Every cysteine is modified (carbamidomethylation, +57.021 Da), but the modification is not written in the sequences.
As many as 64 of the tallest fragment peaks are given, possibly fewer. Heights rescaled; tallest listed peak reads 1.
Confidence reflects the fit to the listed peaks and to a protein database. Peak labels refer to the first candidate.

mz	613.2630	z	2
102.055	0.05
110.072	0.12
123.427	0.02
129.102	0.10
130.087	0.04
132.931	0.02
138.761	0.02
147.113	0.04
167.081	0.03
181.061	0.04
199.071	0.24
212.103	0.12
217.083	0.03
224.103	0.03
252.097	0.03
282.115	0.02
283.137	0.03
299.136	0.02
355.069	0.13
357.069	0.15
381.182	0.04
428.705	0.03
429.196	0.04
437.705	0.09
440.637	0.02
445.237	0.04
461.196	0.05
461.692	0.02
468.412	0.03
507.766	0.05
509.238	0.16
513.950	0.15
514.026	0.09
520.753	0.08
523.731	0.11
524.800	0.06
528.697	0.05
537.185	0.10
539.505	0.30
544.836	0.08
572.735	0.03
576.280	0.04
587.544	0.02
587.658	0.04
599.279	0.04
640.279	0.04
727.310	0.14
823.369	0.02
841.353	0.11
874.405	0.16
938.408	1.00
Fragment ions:
102.055 a1
129.102 y1-H2O
130.087 y1-NH3
147.113 y1
199.071 b2-H2O
212.103 internal PN
217.083 b2
299.136 internal PNS
381.182 y3
445.237 y5-CH4SO
461.196 y9-NH3^2
509.238 y5
576.280 y6-CH4SO
640.279 y6
727.310 y7
841.353 y8
874.405 y9-CH4SO
938.408 y9
Assignment: ESAPNSMGASM[Oxidation]K (prob. 0.99)
Molecular formula: C47H80N14O20S2
Theoretical neutral mass: 1224.5115 Da
Precursor error: -0.0 ppm
Share of listed intensity explained: 54%
Order not fixed by the main ion series: E1-S2, G8-A9, S10-M11

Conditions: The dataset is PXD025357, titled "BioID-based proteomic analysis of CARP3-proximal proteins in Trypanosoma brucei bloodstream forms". Organism(s): Trypanosoma brucei. Recorded for this sample: material: cells; time: bloodstream form. The peptides come from proteins digested with trypsin. Instrument | Q Exactive. These are deconvoluted peaks, so an ion of higher charge, the precursor included, can appear at its 1+ m/z.